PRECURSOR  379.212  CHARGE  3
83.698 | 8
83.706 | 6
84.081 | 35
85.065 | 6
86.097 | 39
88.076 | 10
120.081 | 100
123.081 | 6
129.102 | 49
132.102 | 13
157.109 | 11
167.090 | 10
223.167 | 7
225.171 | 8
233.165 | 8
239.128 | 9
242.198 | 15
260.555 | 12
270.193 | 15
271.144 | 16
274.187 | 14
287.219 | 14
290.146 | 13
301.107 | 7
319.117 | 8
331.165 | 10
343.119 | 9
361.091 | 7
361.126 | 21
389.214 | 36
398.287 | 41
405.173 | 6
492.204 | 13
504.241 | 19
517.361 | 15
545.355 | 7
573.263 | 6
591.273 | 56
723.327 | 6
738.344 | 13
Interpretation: RIKFSDDRV, probability 0.99
Theoretical neutral mass: 1134.6146 Da
Bonds covered: 6 of 8
Protein match: Putative RNA-binding protein Luc7-like 2 (LUC7L2, Q9Y383)
Interpreted peaks: immonium K-NH3 84.081, immonium L/I 86.097, immonium F 120.081, a2 242.198, b2 270.193, y2 274.187, y3 389.214, b3 398.287, y4 504.241, a4 517.361, b4 545.355, y5-H2O 573.263, y5 591.273, y6 738.344

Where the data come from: The biological source of the sample is Homo sapiens. Sample details: material: leukemic blasts; clinical group: acute myeloid leukemia; extract: MHC class I peptides. Was there a digestion step? No, the peptides were measured without protease treatment. What were the spectra measured on? Q Exactive HF.